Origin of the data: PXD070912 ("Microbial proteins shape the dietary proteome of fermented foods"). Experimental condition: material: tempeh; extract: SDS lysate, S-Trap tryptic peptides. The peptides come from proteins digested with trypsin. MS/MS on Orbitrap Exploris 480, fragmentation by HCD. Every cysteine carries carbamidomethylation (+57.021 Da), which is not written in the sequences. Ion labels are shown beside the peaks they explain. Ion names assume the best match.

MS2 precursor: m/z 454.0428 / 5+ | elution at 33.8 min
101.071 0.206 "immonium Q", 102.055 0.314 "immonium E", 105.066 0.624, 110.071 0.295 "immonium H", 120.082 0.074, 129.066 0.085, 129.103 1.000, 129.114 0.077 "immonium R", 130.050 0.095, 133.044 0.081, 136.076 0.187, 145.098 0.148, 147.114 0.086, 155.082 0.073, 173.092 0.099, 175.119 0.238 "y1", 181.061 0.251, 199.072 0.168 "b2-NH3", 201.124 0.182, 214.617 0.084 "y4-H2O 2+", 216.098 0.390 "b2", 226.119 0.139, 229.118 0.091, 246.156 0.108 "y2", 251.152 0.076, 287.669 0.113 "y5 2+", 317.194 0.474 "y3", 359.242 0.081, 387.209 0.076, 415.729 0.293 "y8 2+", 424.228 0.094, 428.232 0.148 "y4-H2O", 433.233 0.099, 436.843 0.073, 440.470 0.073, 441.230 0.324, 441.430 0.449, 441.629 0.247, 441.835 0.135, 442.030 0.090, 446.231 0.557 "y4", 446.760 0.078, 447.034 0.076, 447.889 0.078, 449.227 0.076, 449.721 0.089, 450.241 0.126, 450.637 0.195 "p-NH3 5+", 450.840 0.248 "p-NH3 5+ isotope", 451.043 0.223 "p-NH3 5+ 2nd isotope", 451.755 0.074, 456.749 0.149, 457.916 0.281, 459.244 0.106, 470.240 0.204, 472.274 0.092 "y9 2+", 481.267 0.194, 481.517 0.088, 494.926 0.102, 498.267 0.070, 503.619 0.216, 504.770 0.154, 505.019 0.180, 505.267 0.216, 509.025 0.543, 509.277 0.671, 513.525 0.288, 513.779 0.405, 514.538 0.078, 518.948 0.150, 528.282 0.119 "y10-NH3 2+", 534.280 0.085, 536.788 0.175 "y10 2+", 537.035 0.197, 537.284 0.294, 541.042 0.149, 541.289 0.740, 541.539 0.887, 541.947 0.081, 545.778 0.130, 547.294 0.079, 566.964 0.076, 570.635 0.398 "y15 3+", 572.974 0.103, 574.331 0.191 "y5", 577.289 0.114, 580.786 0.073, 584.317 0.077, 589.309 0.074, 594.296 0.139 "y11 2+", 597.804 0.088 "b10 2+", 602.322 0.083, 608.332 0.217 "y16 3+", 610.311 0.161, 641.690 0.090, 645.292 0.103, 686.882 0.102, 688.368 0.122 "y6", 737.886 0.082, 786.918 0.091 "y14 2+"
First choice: SQEVIHEKKDEIAANKEAAR
Assignment confidence: firm, 99%
PTMs: none
Formula: C95H160N30O34
Theoretical neutral mass: 2265.1713 Da
Cleavages seen: 14 of 19
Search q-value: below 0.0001
Observed mass: 2265.178 Da